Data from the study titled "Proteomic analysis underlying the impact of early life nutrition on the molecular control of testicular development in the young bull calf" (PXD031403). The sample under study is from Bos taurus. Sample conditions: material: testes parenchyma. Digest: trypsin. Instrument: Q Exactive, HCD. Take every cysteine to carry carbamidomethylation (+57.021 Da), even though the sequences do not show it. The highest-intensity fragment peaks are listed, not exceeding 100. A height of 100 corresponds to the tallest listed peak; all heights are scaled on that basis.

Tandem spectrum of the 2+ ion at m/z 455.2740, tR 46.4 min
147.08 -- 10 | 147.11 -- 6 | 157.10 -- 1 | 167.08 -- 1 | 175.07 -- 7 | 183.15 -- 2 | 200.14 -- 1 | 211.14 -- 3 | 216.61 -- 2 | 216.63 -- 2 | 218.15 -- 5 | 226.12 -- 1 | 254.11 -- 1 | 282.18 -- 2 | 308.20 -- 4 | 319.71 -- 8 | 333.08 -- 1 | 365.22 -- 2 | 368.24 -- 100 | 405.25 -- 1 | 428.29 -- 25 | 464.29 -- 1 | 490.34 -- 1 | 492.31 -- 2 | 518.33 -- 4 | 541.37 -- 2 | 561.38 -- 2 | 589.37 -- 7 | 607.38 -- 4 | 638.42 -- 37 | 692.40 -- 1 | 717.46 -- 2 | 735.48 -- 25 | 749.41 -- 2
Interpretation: SSPPIPLAK
Assignment confidence: 99%
PTMs: none
Molecular formula: C42H72N10O12
Mass error: +0.4 ppm
Explained intensity: 92%
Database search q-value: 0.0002
From protein: Protein disulfide-isomerase A4 (PDIA4, Q29RV1)
Residues: 225-233
Species: Bos taurus
Order taken from the database: P6-L7
Peaks accounted for: [(147.11, "y1"), (218.15, "y2"), (428.29, "y4"), (541.37, "y5"), (638.42, "y6"), (319.71, "y6(2+)"), (735.48, "y7"), (368.24, "y7(2+)"), (175.07, "b2"), (692.40, "b7"), (200.14, "y2-H2O"), (254.11, "b3-H2O"), (147.08, "a2"), (183.15, "internal PI-CO"), (211.14, "internal PI"), (282.18, "internal PLA"), (308.20, "internal PPI"), (405.25, "internal PPIP"), (492.31, "internal PIPLA"), (518.33, "internal PPIPL"), (589.37, "internal PPIPLA")]
Probably mixed in: CGDLVFAK [z=2] - b3 333.08, y3 365.22, y4 464.29, y7 749.41